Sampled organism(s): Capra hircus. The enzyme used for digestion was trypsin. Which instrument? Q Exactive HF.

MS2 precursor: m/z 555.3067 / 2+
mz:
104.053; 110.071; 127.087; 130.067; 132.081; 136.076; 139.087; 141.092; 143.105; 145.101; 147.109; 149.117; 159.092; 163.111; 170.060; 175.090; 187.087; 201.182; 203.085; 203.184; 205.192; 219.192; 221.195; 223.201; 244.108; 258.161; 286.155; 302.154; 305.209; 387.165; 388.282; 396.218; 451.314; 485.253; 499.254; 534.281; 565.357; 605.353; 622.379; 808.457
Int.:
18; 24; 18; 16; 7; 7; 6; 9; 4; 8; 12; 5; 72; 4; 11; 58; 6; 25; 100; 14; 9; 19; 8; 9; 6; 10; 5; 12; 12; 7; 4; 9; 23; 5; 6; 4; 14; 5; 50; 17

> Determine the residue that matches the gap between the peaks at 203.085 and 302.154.
A difference of 99.069 is observed; it matches valine (V), residue mass 99.068.

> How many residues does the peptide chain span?
Peptide length = 7 residues.

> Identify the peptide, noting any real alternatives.
#1 MAVWGNK[+304.2054]	secure, 98%

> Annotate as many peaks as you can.
b2 = 203.085, imm W = 159.092, a2 = 175.090, y3 = 622.379, y1 = 451.314, imm M = 104.053, y4 = 808.457, y2 = 565.357, b3 = 302.154, cleaved tag = 305.209, VW-28 internal = 258.161, y4-17^2 = 396.218, WG internal = 244.108, y3-17 = 605.353, VW internal = 286.155

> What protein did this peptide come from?
glutathione transferase (A0A8C2RJ88), residues 233 to 239; number of other genes with the same peptide: 3.

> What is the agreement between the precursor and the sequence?
Calculated m/z: 555.3076; error: -1.6 ppm.

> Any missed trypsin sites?
No site was missed.